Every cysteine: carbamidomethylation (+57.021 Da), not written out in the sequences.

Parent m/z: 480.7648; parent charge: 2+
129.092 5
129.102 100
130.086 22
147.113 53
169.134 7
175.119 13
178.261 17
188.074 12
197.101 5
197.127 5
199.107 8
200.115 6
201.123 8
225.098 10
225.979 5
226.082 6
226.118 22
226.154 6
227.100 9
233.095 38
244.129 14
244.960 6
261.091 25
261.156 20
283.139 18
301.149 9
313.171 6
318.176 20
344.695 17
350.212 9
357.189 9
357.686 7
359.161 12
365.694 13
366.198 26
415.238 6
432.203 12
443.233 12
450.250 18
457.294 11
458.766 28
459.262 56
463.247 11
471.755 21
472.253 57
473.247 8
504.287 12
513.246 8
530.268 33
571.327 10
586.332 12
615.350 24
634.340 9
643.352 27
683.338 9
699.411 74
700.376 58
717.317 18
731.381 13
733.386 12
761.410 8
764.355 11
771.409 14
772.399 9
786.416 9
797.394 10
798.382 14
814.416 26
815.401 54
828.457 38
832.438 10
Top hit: (carb)-RGSVSLGNK
Reliability: 75%
Observed mass: 959.515 Da
Assignments: y1 147.113, y2 261.156, y3 318.176, y8 761.410, b1 200.115, b4 443.233, b5 530.268, b6 643.352, b7 700.376, b8 814.416, y1-H2O 129.102, y1-NH3 130.086, y2-NH3 244.129, y3-NH3 301.149, b5-NH3 513.246, b6-H2O++ 313.171, b8-NH3 797.394, a4 415.238, precursor-H2O++ 471.755, precursor-NH3++ 472.253

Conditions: Species of origin: Mus musculus. The sample: material: liver; time: adult; extract: 80S ribosome (monosome) proteins. The digestion used trypsin. How were the spectra acquired? On Orbitrap Fusion Lumos, using HCD.